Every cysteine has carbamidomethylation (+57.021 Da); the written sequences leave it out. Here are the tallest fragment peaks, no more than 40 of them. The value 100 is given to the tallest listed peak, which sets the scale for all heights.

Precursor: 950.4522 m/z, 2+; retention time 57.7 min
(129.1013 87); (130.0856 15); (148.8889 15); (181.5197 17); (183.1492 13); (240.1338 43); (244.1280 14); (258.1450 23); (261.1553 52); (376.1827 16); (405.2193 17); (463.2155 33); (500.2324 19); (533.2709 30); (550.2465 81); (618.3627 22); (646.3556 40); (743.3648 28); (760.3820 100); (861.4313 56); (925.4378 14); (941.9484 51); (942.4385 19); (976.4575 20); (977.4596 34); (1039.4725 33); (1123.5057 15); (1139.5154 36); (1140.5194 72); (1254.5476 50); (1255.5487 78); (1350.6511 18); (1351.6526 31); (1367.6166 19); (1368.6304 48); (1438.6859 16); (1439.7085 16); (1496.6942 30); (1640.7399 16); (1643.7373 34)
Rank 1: KEFGAIDYDTPISSDNK - 99%
Modified residues: none
Molecular formula: C83H126N20O31
Mass error: +0.0 ppm
Explained intensity: 65%
Protein: Uncharacterized protein (KIW84_076871, A0A9D5A003)
Protein's organism: Pisum sativum
Neutral mass: 1898.890 Da
Residues the ladder does not order: K1-E2, F3-A5, P11-I12, N16-K17
Fragment ions:
129.1013 y1-H2O
130.0856 y1-NH3
240.1338 b2-H2O
244.1280 y2-NH3
258.1450 b2
261.1553 y2
376.1827 y3
463.2155 y4
500.2324 int(PISSD)
533.2709 b5
550.2465 y5
618.3627 a6
646.3556 b6
743.3648 b7-H2O
760.3820 y7
861.4313 y8
976.4575 y9
1039.4725 b9
1139.5154 y10
1140.5194 b10
1254.5476 y11
1350.6511 b12

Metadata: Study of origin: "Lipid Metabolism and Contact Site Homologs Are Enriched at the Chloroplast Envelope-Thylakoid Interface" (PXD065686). Taxonomy: Lathyrus oleraceus. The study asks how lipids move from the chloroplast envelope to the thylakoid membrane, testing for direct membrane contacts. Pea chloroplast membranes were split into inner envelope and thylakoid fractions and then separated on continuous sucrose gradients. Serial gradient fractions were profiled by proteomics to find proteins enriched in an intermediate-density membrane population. Enzymatic digestion was performed using trypsin. The mass spectrometer was Orbitrap Eclipse.